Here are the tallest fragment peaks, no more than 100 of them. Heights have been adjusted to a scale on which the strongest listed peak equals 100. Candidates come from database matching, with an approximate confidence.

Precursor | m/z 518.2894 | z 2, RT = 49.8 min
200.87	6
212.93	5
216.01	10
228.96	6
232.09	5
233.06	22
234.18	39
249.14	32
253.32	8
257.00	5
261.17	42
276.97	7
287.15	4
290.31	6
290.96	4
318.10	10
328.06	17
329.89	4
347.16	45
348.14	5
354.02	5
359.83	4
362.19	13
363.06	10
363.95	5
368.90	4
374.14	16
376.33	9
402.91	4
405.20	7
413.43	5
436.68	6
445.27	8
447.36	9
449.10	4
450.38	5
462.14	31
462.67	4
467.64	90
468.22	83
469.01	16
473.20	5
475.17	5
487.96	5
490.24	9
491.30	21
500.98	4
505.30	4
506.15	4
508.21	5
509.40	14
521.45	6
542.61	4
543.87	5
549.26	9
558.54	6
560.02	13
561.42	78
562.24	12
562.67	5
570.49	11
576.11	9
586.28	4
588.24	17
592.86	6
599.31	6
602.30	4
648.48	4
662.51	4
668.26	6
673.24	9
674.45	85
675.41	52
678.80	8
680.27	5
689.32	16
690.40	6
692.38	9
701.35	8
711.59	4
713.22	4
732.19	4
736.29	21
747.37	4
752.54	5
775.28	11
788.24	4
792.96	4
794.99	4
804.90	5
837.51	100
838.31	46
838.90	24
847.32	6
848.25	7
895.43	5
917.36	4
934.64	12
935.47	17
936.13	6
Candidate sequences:
- TPYLVDISK (about even, 50%)
- TPYIVDISK (about even, 50%)
Peak assignments under the best match: 234.18 is y2 +SK | 347.16 is y3 +I | 462.14 is y4 +D | 561.42 is y5 +V | 674.45 is y6 +L | 837.51 is y7 +Y | 934.64 is y8 +P | 467.64 is y8^2 | 362.19 is b3 +TPY | 689.32 is b6 +LVD | 445.27 is y4-NH3 | 509.40 is parent-H2O^2 | 562.24 is y5 iso1 | 690.40 is b6 iso1

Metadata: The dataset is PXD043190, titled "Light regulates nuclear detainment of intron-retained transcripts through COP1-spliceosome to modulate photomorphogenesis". This sample is of Arabidopsis thaliana origin. Protein digestion was performed with trypsin. These are HCD spectra acquired on Orbitrap Fusion. Fragment m/z values are accurate only to about 0.5.